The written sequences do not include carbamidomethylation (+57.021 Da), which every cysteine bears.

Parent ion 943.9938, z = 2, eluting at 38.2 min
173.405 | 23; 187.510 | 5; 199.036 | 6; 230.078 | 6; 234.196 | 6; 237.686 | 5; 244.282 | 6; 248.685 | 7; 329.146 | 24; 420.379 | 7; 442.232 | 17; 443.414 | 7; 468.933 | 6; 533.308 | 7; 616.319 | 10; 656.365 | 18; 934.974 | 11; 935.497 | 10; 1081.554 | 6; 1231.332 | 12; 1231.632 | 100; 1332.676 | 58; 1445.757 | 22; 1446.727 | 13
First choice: DNVLLTPSDASGALSGITR, probability 90%
PTMs: none
Precursor error: -0.8 ppm
Backbone bonds with an ion: 6 of 18
Taxon: Ferrimicrobium acidiphilum
Precursor neutral mass: 1885.973 Da
Order not fixed by the main ion series: D1-N2, P7-L14, S15-R19
Ions assigned:
ion	m/z
y5	533.308
y13	1231.632
y13++	616.319
y14	1332.676
y15	1445.757
b2	230.078
b3	329.146
b4	442.232
b6	656.365

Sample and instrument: Species: Ferrimicrobium acidiphilum DSM 19497. Sample conditions: strain: DSM 19497; material: cells. Proteolysis: trypsin. Mass spectrometer: Orbitrap Fusion. Fragmentation method: HCD.